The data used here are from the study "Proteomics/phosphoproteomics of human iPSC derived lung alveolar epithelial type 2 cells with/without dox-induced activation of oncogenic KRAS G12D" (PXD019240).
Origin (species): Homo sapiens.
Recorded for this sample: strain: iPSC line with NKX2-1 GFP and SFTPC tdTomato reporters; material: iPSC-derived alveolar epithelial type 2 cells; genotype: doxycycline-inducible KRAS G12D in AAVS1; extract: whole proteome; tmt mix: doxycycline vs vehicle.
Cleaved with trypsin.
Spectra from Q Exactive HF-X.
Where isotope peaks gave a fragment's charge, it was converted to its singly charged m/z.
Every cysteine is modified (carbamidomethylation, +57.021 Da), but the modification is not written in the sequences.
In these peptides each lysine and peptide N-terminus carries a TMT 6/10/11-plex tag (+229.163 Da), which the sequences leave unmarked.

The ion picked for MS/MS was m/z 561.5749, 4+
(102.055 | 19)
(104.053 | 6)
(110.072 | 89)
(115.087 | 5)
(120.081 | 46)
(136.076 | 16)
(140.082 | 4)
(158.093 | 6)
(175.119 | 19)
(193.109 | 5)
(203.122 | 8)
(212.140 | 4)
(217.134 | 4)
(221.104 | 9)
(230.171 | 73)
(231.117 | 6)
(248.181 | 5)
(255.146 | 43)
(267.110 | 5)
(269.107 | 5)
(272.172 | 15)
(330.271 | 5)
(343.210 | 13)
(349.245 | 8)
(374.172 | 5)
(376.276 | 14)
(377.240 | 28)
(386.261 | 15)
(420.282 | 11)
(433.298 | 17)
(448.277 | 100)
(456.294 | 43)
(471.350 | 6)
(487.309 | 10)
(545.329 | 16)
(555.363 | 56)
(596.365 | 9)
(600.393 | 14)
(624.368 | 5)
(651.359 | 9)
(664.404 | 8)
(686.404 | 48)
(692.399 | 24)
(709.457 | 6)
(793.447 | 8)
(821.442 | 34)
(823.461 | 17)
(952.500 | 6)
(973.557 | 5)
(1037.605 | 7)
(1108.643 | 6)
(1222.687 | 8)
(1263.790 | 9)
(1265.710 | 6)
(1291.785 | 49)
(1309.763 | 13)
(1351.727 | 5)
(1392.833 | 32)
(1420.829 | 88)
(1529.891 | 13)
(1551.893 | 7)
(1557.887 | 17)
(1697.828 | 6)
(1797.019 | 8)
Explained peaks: 175.12 is y1 +R | 272.17 is y2 +P | 343.21 is y3 +A | 456.29 is y4 +L | 555.36 is y5 +V | 686.40 is y6 +M | 823.46 is y7 +H | 952.50 is y8 +E | 1309.76 is y9 +K | 1551.89 is y11 +EI | 377.24 is b1 +F | 448.28 is b2 +A | 545.33 is b3 +P | 692.40 is b4 +F | 821.44 is b5 +E | 1291.79 is b7 +IK | 1420.83 is b8 +E | 1557.89 is b9 +H | 158.09 is y1-NH3 | 255.15 is y2-NH3 | 349.25 is a1 | 420.28 is a2 | 664.40 is a4 | 793.45 is a5 | 1263.79 is a7 | 1392.83 is a8 | 1529.89 is a9 | 203.12 is int. MV-CO | 231.12 is int. MV | 267.11 is int. EH | 269.11 is int. HM | 374.17 is int. PFE | 471.35 is int. IK | 487.31 is int. KE | 600.39 is int. EIK | 624.37 is int. KEH | 973.56 is int. PFEIKE | 102.06 is imm(E) | 104.05 is imm(M) | 110.07 is imm(H) | 120.08 is imm(F) | 230.17 is intact tag
Proposed peptide: FAPFEIKEHMVLAPR
Match confidence: very strong
Modifications: only the fixed ones; Formula: C100[13C]8H169N23[15N]2O24S; Calculated monoisotopic mass: 2242.2702 Da; Error: +0.1 ppm; Protein match: Chromatin assembly factor 1 subunit A (CHAF1A, Q13111); Residues: 468-482; Taxon: Homo sapiens; Precursor neutral mass: 2242.270 Da